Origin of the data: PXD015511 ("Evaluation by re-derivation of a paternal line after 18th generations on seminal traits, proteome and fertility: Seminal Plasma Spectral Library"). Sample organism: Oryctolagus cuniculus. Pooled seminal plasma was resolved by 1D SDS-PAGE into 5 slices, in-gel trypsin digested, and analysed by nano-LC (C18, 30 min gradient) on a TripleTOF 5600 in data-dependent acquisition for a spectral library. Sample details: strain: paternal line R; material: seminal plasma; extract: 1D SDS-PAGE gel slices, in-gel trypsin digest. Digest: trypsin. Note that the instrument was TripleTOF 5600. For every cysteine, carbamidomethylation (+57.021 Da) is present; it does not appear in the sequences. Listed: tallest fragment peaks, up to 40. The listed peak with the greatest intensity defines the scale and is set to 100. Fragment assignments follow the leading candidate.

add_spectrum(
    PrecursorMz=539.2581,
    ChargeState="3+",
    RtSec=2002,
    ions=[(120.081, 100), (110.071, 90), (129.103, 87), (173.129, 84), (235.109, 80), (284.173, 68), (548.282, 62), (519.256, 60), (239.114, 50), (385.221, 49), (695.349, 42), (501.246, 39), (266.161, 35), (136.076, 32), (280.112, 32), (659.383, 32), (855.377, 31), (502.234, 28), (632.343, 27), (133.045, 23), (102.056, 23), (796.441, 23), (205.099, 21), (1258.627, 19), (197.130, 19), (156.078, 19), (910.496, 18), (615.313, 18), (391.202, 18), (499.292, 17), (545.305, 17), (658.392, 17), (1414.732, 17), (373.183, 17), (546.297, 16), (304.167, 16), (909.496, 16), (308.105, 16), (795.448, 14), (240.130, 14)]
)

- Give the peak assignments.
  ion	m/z
y2 +HK	284.173
y3 +T	385.221
y4 +Y	548.282
y5 +F	695.349
y6 +C	855.377
b3 +DFK	391.202
b4 +Q	519.256
b5 +L	632.343
y1-H2O	129.103
y2-H2O	266.161
b3-H2O	373.183
b4-H2O	501.246
b4-NH3	502.234
b5-NH3	615.313
a2	235.109
internal TH	239.114
internal CF-CO	280.112
internal CF	308.105
internal KQLE	499.292
Imm-E	102.056
Imm-H	110.071
Imm-F	120.081
Imm-C(cam)	133.045
Imm-Y	136.076

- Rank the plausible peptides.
  #1 DFKQLECFYTHK (confidence 0.99)

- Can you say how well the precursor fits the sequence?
  From the calculated m/z, 539.2573, an error of +1.5 ppm follows.

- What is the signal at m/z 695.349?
  m/z 695.349 represents y5, namely the last 5 residues (FYTHK), charge 1+.

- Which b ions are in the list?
  b3, b4 and b5.

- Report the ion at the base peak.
  The m/z 120.081 peak is Imm-F, meaning the immonium ion of phenylalanine.